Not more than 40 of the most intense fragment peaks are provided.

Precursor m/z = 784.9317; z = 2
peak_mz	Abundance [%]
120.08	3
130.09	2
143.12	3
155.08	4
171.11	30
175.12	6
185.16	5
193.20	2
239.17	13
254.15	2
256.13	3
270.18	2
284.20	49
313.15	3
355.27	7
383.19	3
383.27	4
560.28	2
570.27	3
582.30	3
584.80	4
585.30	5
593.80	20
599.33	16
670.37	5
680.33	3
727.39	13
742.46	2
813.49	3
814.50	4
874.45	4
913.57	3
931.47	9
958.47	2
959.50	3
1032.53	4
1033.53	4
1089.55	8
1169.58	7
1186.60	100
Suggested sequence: VALVPGTGFGAPNNVR
Estimated confidence: 0.99
Mods: none
Formula: C70H113N21O20
Error: +1.1 ppm
Explained intensity: 85%
Bond coverage: 11 of 15
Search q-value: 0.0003
Order not fixed by the main ion series: V1-A2, P12-V15
Peak assignments:
  120.08 F immonium
  143.12 a(2)
  155.08 internal-PG
  171.11 b(2)
  175.12 y(1)
  254.15 internal-VPG
  256.13 internal-PGT
  284.20 b(3)
  313.15 internal-PGTG
  355.27 a(4)
  383.27 b(4)
  582.30 y(5)-NH3
  584.80 y(12)-H2O^2+
  585.30 y(12)-H2O^2+ isotope
  593.80 y(12)^2+
  599.33 y(5)
  670.37 y(6)
  727.39 y(7)
  874.45 y(8)
  931.47 y(9)
  1032.53 y(10)
  1033.53 y(10) isotope
  1089.55 y(11)
  1169.58 y(12)-NH3
  1186.60 y(12)

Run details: The sample was digested using trypsin. Mass spectrometer Q Exactive HF, fragmentation HCD.